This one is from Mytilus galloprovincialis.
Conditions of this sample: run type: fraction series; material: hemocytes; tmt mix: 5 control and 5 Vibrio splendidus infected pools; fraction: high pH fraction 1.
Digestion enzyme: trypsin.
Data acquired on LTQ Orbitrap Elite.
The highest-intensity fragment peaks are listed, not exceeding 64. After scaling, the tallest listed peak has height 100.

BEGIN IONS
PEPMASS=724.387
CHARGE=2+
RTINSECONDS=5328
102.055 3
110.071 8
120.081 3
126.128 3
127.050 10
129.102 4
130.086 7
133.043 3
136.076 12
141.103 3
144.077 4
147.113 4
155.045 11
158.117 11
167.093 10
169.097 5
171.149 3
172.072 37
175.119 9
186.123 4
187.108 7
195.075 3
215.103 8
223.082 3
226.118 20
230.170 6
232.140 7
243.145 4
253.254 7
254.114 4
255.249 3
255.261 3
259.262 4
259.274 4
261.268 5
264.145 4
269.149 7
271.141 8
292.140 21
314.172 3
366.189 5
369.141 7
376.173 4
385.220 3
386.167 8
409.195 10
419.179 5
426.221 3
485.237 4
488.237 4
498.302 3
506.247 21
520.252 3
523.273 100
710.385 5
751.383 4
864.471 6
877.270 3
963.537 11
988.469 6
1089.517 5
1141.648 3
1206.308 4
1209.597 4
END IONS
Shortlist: {"GNVDVVILDPH(cam)GR": "fairly confident, 90%"}
Mods: carbamidomethylation on H11; Matched intensity: 60%; Bond coverage: 10 of 12; From protein: Calponin-homology (CH) domain-containing protein (MGAL_10B092334B, A0A8B6CEG0); Position in protein: 264-276; Species: Mytilus galloprovincialis
Ion assignments: 523.273 -> y4+ | 172.072 -> b2+ | 292.140 -> int(PH(cam)) | 506.247 -> y4-NH3+ | 963.537 -> y8+ | 155.045 -> b2-NH3+ | 409.195 -> y3-NH3+ | 175.119 -> y1+ | 215.103 -> int(VD) | 271.141 -> b3+ | 386.167 -> b4+ | 110.071 -> Imm-H | 232.140 -> y2+ | 369.141 -> b4-NH3+ | 187.108 -> int(VD-CO) | 864.471 -> y7+ | 485.237 -> b5+ | 254.114 -> b3-NH3+ | 243.145 -> a3+ | 264.145 -> int(PH(cam)-CO) | 751.383 -> y6+ | 144.077 -> a2+ | 426.221 -> y3+ | 314.172 -> int(VDV) | 520.252 -> int(LDPH(cam))